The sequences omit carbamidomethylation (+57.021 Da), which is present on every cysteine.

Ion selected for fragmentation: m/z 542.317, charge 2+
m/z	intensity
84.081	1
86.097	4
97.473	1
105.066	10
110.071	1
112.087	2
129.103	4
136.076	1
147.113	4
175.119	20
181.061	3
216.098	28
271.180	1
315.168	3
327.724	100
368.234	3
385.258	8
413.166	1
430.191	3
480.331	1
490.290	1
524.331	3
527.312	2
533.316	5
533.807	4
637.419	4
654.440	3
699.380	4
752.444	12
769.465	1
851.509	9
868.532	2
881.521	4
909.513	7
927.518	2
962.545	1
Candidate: SQVDIRPIR (prob. 0.99)
Modified residues: none
Molecular formula: C46H82N16O14
Calculated mass: 1082.6196 Da
Share of listed intensity explained: 89%
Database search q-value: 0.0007
Observed mass: 1082.619 Da
Residues whose order the peaks leave open: S1-Q2, P7-I8
Interpreted peaks: 175.119 is y1, 385.258 is y3, 271.180 is y4++, 654.440 is y5, 327.724 is y5++, 769.465 is y6, 868.532 is y7, 216.098 is b2, 315.168 is b3, 430.191 is b4, 699.380 is b6, 909.513 is b8, 368.234 is y3-NH3, 524.331 is y4-NH3, 637.419 is y5-NH3, 752.444 is y6-NH3, 851.509 is y7-NH3, 490.290 is y8-NH3++, 413.166 is b4-NH3, 881.521 is a8, 533.316 is precursor-H2O++, 533.807 is precursor-NH3++, 480.331 is internal IRPI, 86.097 is imm. L/I, 112.087 is imm. R-NH3

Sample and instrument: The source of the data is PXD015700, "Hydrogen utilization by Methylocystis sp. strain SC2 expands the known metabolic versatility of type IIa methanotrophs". The sample originates from Methylocystis hydrogenophila. Recorded for this sample: strain: SC2; material: cells. Proteins were digested with trypsin. Source instrument: Q Exactive.